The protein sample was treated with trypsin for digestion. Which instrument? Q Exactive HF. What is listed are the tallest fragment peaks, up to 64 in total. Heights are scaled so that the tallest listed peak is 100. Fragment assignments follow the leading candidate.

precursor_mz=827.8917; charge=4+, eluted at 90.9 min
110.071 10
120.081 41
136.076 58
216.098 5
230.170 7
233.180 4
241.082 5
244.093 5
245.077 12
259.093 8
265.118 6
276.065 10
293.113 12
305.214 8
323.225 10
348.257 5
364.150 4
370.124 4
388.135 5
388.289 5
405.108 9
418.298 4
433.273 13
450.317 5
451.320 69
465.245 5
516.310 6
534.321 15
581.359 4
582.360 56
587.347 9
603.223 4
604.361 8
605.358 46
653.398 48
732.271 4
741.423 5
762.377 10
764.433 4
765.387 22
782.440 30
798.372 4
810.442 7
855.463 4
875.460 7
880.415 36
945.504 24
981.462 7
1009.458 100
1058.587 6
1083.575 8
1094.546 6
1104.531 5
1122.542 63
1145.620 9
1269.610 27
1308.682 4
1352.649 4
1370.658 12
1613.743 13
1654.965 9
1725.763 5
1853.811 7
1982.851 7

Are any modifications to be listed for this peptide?
Yes, it has a TMTpro tag on the N-terminus, carbamidomethylation on C4 and a TMTpro tag on K22.

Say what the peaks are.
1009.458 (b_6); 451.320 (y_1); 1122.542 (b_7); 136.076 (imm(Y)); 582.360 (y_2); 653.398 (y_3); 605.358 (b_3); 120.081 (imm(F)); 880.415 (b_5); 782.440 (y_4); 1269.610 (b_8); 945.504 (y_5); 765.387 (b_4); 534.321 (b_2); 433.273 (b_1); 1613.743 (b_11); 245.077 (internal DE); 1370.658 (b_9); 293.113 (internal EY); 276.065 (internal C[+57.0215]D); 1145.620 (y_7); 405.108 (internal C[+57.0215]DE); 587.347 (b_3-H2O); 259.093 (internal EE); 305.214 (whole tag); 981.462 (a_6); 1982.851 (b_14-H2O); 1853.811 (b_13-H2O); 1094.546 (a_7); 1058.587 (y_6); 516.310 (b_2-H2O); 265.118 (internal EY-CO); 1725.763 (b_12-NH3); 244.093 (internal NE); 241.082 (internal EE-H2O); 216.098 (internal TN); 1104.531 (b_7-H2O); 388.135 (internal EEE); 370.124 (internal EEE-H2O); 764.433 (y_4-H2O); 1308.682 (y_8); 1352.649 (b_9-H2O); 364.150 (internal YEA)

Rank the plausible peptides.
[+304.2071]-QTAC[+57.0215]DELFTNEEEEYSLYEAMK[+304.2071]
Reliability: 0.99

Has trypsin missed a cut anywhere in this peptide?
Missed cleavages: none.